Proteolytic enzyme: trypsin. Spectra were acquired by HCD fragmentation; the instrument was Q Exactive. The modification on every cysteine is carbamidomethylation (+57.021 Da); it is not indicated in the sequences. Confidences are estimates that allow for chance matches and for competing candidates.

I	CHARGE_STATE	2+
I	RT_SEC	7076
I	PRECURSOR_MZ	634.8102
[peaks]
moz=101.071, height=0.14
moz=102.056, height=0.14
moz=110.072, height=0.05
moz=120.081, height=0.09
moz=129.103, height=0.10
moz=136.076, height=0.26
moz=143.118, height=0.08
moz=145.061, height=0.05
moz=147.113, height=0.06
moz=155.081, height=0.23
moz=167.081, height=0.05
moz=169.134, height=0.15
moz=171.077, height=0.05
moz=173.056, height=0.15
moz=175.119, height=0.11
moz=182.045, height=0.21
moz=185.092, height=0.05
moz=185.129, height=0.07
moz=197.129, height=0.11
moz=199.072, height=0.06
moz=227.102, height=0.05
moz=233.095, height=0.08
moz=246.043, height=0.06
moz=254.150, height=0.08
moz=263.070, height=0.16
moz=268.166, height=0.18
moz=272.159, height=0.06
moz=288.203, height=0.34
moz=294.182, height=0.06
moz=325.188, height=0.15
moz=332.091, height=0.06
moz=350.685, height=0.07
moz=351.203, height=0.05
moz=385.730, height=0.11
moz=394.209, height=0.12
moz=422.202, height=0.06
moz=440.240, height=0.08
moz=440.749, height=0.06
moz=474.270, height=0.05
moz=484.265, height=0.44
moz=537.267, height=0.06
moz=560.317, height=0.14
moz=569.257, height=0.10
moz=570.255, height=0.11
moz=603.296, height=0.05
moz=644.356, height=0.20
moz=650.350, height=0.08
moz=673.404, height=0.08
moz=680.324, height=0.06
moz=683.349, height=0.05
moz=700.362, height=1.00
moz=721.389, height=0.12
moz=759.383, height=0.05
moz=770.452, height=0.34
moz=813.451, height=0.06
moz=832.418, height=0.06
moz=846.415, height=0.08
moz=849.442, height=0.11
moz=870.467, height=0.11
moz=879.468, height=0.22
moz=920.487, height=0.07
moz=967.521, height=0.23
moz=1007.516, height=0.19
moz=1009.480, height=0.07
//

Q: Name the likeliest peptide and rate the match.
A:
1) GDEPGLPEADIR (prob. 0.99)

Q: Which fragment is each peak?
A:
immonium E: 102.06
a2+: 145.06
b2+: 173.06
y1+: 175.12
int PGL: 268.17
y2+: 288.20
y6++: 350.69
y4+: 474.27
y9++: 484.27
b6+: 569.26
y6+: 700.36
y7+: 813.45
y8+: 870.47
y9+: 967.52
Probably mixed in: DM(+15.99)SAQALNEFK (2+, m/z 635.29): y1+ 147.11, b2+ 263.07, y2+ 294.18, y4+ 537.27, y5+ 650.35, y6+ 721.39, y7+ 849.44, y8+ 920.49, y9+ 1007.52